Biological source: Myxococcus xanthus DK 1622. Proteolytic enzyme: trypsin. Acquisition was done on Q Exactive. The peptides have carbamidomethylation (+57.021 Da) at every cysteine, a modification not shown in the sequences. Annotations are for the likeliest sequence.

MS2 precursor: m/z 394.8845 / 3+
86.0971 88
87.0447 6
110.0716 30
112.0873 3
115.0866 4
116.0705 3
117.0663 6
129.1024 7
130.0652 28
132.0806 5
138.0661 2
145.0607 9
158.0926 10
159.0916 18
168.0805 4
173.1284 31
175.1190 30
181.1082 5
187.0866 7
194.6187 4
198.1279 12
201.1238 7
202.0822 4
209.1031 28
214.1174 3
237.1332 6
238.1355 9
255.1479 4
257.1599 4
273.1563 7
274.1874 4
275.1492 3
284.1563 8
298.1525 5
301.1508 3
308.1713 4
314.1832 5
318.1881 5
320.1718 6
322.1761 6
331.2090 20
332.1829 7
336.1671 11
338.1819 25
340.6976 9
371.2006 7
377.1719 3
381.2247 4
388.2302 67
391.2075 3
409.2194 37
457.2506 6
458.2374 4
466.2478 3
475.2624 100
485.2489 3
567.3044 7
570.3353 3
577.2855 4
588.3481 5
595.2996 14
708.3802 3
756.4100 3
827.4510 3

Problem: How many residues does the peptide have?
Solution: 11 residues long.

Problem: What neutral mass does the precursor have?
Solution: A neutral mass of 1181.632 Da follows from (m/z − 1.00728) × 3.

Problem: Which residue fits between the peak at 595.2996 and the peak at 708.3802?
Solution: A gap of 113.0806 fits leucine or isoleucine (L/I), residue mass 113.0841.

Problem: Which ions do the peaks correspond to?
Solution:
m/z 475.2624: y5
m/z 86.0971: imm. L/I
m/z 388.2302: y4
m/z 409.2194: b4
m/z 173.1284: a2
m/z 175.1190: y1
m/z 110.0716: imm. H
m/z 209.1031: int. HA
m/z 338.1819: b3
m/z 331.2090: y3
m/z 159.0916: imm. W
m/z 595.2996: b5
m/z 158.0926: y1-NH3
m/z 238.1355: y5(2+)
m/z 145.0607: int. SG
m/z 567.3044: a5
m/z 201.1238: b2
m/z 371.2006: y4-NH3
m/z 117.0663: int. SG-CO
m/z 237.1332: int. VH
m/z 457.2506: y5-H2O
m/z 320.1718: b3-H2O
m/z 181.1082: int. HA-CO
m/z 314.1832: y3-NH3
m/z 588.3481: y6
m/z 298.1525: b5(2+)
m/z 257.1599: y2-NH3
m/z 274.1874: y2
m/z 202.0822: int. SGG
m/z 381.2247: a4
m/z 458.2374: y5-NH3
m/z 577.2855: b5-H2O
m/z 308.1713: int. VHA
m/z 194.6187: y4(2+)
m/z 391.2075: b4-H2O
m/z 756.4100: y7-H2O
m/z 112.0873: imm. R-NH3
m/z 708.3802: b6
m/z 301.1508: int. SGGV
m/z 214.1174: int. GGV
m/z 827.4510: y8-H2O
m/z 570.3353: y6-H2O

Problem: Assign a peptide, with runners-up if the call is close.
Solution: TVHAWLSGGVR
Estimated confidence: almost certain, 99%

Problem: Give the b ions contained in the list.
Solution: b2, b3, b4, b5 and b6.

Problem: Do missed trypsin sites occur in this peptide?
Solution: The peptide contains none.

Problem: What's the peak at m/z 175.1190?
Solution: That peak, m/z 175.1190, is y1: the last residue (R), charge 1+.

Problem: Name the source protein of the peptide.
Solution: Outer membrane protein beta-barrel domain-containing protein (MXAN_7317, Q1CVZ3), residues 223 to 233.